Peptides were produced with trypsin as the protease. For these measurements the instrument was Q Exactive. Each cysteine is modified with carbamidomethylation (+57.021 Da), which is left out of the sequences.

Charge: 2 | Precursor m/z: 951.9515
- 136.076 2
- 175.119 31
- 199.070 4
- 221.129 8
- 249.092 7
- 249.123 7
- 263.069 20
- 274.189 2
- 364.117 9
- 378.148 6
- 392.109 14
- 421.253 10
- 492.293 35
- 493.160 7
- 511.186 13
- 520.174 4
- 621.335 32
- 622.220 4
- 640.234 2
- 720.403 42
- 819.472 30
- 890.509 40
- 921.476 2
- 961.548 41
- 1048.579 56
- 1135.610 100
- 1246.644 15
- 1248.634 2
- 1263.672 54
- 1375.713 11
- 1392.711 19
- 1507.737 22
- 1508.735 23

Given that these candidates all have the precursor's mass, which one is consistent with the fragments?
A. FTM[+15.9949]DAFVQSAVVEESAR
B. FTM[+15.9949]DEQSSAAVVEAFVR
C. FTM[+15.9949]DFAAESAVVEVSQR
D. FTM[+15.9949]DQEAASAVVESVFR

FTM[+15.9949]DEQSSAAVVEAFVR, labeled B.

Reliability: confident, 99%
Peak identities: 175.12: y1 | 221.13: a2 | 249.09: internal-TM[+15.9949] | 249.12: b2 | 263.07: internal-M[+15.9949]D | 274.19: y2 | 364.12: internal-TM[+15.9949]D | 378.15: b3-H2O | 392.11: internal-M[+15.9949]DE | 421.25: y3 | 492.29: y4 | 493.16: internal-TM[+15.9949]DE | 511.19: b4 | 520.17: internal-M[+15.9949]DEQ | 621.34: y5 | 622.22: b5-H2O | 640.23: b5 | 720.40: y6 | 819.47: y7 | 890.51: y8 | 961.55: y9 | 1048.58: y10 | 1135.61: y11 | 1246.64: y12-NH3 | 1263.67: y12 | 1392.71: y13 | 1507.74: y14 | 1508.74: y14 iso1